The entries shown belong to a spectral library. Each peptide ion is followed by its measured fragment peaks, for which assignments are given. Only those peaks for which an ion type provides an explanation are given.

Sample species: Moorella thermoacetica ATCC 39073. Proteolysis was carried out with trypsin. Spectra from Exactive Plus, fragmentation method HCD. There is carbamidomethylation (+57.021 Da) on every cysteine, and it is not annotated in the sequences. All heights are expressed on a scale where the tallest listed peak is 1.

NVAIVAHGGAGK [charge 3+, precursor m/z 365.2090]
84.081(0.54) K-NH3 immonium; 86.097(1.00) L/I immonium; 87.056(0.10) a1; 110.071(0.36) H immonium; 129.102(0.62) y1-H2O;
130.086(0.15) y1-NH3; 147.112(0.20) y1; 157.133(0.30) int(AI-CO); 185.128(0.14) int(AI); 186.123(0.45) a2;
214.117(0.04) b2; 263.638(0.08) y6++; 299.157(0.10) y7++; 348.691(0.09) y8++; 389.212(0.15) y5;
526.272(0.13) y6; 597.304(0.16) y7; 696.371(0.10) y8
Certainty: firm

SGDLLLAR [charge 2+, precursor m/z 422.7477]
60.045(0.46) a1; 86.097(1.00) L/I immonium; 117.066(0.33) a2; 145.061(0.56) b2; 158.093(0.05) y1-NH3;
175.119(0.39) y1; 199.181(0.15) int(LL-CO); 227.176(0.08) int(LL); 229.129(0.06) y2-NH3; 242.077(0.05) b3-H2O;
246.156(0.24) y2; 260.088(0.91) b3; 342.211(0.06) y3-NH3; 345.177(0.08) a4; 359.240(0.67) y3;
373.172(0.10) b4; 472.324(0.79) y4; 585.409(0.34) y5; 700.435(0.17) y6; 757.455(0.08) y7
Certainty: firm